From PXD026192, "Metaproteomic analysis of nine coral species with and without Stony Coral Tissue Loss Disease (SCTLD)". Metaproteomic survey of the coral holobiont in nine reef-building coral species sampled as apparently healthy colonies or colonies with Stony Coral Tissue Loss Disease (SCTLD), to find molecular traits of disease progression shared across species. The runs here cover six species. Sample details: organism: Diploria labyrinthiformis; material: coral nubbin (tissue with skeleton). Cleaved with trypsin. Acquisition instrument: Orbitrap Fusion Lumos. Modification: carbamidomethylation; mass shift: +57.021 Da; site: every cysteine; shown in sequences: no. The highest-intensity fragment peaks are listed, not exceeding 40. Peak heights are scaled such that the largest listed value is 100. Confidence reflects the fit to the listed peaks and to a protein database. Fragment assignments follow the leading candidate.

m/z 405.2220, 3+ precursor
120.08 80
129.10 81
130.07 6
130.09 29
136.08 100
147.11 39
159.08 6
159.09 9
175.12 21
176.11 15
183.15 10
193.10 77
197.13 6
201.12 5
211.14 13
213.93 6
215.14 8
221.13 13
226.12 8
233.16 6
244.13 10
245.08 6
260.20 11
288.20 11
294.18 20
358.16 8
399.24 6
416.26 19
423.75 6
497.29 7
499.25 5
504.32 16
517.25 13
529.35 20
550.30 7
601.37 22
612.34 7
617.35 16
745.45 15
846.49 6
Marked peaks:
| m/z | ion |
|---|---|
| 136.08 | immonium Y |
| 129.10 | y1-H2O+ |
| 120.08 | immonium F |
| 193.10 | a2+ |
| 147.11 | y1+ |
| 130.09 | y1-NH3+ |
| 617.35 | y5+ |
| 745.45 | y6+ |
| 260.20 | y2+ |
| 244.13 | internal KD |
| 358.16 | internal DEL |
| 497.29 | y8++ |
| 423.75 | y7++ |
| 846.49 | y7+ |
| 245.08 | internal DE |
Top hit: GYFTKDELLK [99%]
Modified residues: none; Monoisotopic mass: 1212.6390 Da; Precursor mass error: +4.2 ppm; Explained intensity: 64%; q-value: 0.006; Measured neutral mass: 1212.644 Da